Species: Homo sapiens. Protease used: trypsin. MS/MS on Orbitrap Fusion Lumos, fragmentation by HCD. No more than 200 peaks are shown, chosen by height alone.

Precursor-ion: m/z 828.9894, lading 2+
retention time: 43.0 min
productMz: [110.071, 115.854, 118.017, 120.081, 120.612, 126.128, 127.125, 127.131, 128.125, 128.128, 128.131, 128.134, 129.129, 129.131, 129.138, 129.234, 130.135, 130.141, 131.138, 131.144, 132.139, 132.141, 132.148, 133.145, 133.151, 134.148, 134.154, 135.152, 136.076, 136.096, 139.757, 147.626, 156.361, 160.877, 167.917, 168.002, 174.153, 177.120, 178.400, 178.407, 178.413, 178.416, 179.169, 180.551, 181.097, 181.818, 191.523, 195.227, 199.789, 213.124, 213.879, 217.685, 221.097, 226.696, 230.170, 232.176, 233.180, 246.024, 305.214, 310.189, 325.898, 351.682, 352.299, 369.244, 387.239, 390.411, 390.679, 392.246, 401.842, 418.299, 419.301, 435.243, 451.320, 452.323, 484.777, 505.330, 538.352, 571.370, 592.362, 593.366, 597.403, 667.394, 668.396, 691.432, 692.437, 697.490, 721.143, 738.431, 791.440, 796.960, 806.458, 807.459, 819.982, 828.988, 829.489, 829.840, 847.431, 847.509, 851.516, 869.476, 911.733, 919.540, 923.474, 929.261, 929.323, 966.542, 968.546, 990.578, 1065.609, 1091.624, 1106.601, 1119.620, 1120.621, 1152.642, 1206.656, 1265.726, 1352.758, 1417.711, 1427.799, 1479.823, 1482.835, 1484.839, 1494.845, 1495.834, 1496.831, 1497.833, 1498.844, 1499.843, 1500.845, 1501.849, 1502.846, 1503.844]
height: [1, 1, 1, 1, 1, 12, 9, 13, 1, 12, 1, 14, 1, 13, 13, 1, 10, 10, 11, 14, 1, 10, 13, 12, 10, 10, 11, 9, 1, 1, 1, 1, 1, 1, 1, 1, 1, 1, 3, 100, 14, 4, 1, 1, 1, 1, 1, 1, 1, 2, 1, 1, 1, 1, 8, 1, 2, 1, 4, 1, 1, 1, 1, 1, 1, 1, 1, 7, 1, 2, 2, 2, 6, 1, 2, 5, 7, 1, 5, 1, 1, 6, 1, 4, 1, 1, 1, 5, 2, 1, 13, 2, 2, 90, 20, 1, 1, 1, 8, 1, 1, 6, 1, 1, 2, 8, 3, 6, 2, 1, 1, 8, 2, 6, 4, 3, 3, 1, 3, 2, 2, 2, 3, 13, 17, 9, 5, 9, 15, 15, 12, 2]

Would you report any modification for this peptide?
Yes, it carries a TMTpro tag on the N-terminus and a TMTpro tag on K10.

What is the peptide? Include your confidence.
[+304.2071]-SISVDLAESK[+304.2071]
Confidence in the match: 99%

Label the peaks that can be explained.
451.320 → y1
538.352 → y2
667.394 → y3
738.431 → y4
851.516 → y5
966.542 → y6
1065.609 → y7
1152.642 → y8
1265.726 → y9
392.246 → b1
505.330 → b2
592.362 → b3
691.432 → b4
806.458 → b5
919.540 → b6
990.578 → b7
1119.620 → b8
1206.656 → b9
1091.624 → a8
819.982 → precursor-18^2+
828.988 → precursor^2+
305.214 → intact tag
126.128 → reporter
127.125 → reporter
127.131 → reporter
128.125 → reporter
128.128 → reporter
128.131 → reporter
128.134 → reporter
129.129 → reporter
129.131 → reporter
129.138 → reporter
130.135 → reporter
130.141 → reporter
131.138 → reporter
131.144 → reporter
132.139 → reporter
132.141 → reporter
132.148 → reporter
133.145 → reporter
133.151 → reporter
134.148 → reporter
134.154 → reporter
135.152 → reporter
452.323 → y1 iso1
593.366 → b3 iso1
668.396 → y3 iso1
692.437 → b4 iso1
807.459 → b5 iso1
829.489 → precursor^2+ iso1
1120.621 → b8 iso1

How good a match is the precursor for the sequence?
theoretical_mz=828.9868; error=+3.1 ppm.

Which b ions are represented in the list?
b1, b2, b3, b4, b5, b6, b7, b8 and b9.

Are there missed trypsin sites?
Missed sites: 0.